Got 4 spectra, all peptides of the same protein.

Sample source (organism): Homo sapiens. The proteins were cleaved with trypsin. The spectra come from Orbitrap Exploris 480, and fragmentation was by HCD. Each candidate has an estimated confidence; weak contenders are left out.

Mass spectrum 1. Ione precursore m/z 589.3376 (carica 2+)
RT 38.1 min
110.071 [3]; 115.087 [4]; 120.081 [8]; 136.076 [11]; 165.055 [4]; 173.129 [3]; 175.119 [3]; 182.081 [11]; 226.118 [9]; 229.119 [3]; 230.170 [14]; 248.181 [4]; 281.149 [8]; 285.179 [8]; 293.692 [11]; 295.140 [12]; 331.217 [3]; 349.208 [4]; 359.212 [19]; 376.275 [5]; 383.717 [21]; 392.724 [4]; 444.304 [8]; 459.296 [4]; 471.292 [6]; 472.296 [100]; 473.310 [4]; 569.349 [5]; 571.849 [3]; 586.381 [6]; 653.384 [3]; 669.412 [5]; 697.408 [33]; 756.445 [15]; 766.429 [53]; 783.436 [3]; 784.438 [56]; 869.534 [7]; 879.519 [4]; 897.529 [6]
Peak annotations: {"182.081": "y(1) +Y", "281.149": "y(2) +V", "359.212": "b(1) +(+229.16)-E", "472.296": "b(2) +L", "569.349": "b(3) +P", "697.408": "b(4) +Q", "784.438": "b(5) +S", "897.529": "b(6) +I", "766.429": "b(5)-H2O", "879.519": "b(6)-H2O", "331.217": "a(1)", "444.304": "a(2)", "669.412": "a(4)", "756.445": "a(5)", "226.118": "internal-PQ", "136.076": "immonium Y", "230.170": "cleaved tag"}
Possible sequences: {"(+229.16)-ELPQSIVY": "99%"}

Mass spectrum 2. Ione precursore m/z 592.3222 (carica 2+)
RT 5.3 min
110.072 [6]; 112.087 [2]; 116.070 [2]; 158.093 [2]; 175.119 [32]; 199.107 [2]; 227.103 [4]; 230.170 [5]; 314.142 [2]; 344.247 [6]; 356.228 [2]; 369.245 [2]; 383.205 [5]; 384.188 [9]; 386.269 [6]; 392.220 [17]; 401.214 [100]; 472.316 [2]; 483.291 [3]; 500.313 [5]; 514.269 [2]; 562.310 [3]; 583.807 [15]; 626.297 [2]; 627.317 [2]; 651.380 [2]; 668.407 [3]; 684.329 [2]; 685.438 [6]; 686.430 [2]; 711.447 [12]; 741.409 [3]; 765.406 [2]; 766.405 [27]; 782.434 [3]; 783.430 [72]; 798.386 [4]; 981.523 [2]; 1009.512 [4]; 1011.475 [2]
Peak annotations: {"175.119": "y(1) +R", "401.214": "y(3) +PQ(+0.98)", "684.329": "y(6) +PAD", "798.386": "y(7) +N", "386.269": "b(1) +(+229.16)-R", "500.313": "b(2) +N", "668.407": "b(4) +PA", "783.430": "b(5) +D", "392.220": "b(5)++", "1009.512": "b(7) +PQ(+0.98)", "158.093": "y(1)-NH3", "383.205": "y(3)-H2O", "384.188": "y(3)-NH3", "483.291": "b(2)-NH3", "651.380": "b(4)-NH3", "766.405": "b(5)-NH3", "472.316": "a(2)", "583.807": "parent-NH3++", "199.107": "internal-PQ(+0.98)-CO", "227.103": "internal-PQ(+0.98)", "112.087": "immonium R-NH3", "230.170": "cleaved tag"}
Possible sequences: {"(+229.16)-RNPADPQ(+0.98)R": "98%"}

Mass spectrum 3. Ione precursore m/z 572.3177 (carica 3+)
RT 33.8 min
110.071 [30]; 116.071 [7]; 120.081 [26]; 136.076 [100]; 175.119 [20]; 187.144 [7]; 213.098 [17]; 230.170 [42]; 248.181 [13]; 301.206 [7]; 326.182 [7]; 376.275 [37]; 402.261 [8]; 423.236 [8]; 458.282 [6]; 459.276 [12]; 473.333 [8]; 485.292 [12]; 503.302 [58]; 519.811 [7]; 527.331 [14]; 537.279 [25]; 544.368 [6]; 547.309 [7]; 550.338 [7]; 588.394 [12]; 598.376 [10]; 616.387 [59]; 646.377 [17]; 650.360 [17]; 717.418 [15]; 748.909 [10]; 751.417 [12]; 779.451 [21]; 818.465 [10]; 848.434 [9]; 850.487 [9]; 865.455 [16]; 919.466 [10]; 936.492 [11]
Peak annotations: {"175.119": "y(1) +R", "423.236": "y(3) +TF", "537.279": "y(4) +N", "650.360": "y(5) +I", "751.417": "y(6) +T", "865.455": "y(7) +N", "936.492": "y(8) +A", "301.206": "b(1) +(+229.16)-A", "402.261": "b(2) +T", "503.302": "b(3) +T", "616.387": "b(4) +I", "779.451": "b(5) +Y", "850.487": "b(6) +A", "848.434": "y(7)-NH3", "919.466": "y(8)-NH3", "485.292": "b(3)-H2O", "598.376": "b(4)-H2O", "588.394": "a(4)", "120.081": "immonium F", "136.076": "immonium Y", "230.170": "cleaved tag"}
Possible sequences: {"(+229.16)-ATTIYANTINTFR": "99%"}

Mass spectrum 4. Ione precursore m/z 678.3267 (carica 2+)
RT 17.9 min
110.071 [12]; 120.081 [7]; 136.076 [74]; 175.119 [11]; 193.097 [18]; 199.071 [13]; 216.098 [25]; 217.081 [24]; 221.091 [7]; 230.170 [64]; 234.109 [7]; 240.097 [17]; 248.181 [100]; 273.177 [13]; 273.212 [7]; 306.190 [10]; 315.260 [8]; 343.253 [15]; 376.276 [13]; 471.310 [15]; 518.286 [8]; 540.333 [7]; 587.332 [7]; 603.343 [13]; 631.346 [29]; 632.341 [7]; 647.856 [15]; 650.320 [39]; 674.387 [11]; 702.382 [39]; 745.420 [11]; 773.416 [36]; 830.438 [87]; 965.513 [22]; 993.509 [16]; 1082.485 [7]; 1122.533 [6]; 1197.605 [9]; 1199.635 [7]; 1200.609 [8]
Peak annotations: {"234.109": "y(2) +QS", "343.253": "b(1) +(+229.16)-I", "471.310": "b(2) +Q", "631.346": "b(3) +C(+57.02)", "702.382": "b(4) +A", "773.416": "b(5) +A", "830.438": "b(6) +G", "993.509": "b(7) +Y", "1122.533": "b(8) +E", "216.098": "y(2)-H2O", "217.081": "y(2)-NH3", "315.260": "a(1)", "603.343": "a(3)", "674.387": "a(4)", "745.420": "a(5)", "193.097": "internal-GY-CO", "221.091": "internal-GY", "136.076": "immonium Y", "230.170": "cleaved tag"}
Possible sequences: {"(+229.16)-IQC(+57.02)AAGYEQS": "99%"}

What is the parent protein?
EGF-containing fibulin-like extracellular matrix protein 1 (EFEMP1, Q12805).

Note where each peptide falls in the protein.
RNPADPQR (141-148), IQCAAGYEQS (157-166), ELPQSIVY (388-395), ATTIYANTINTFR (415-427).

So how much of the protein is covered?
They cover 8% of the protein, 39 of its 493 residues.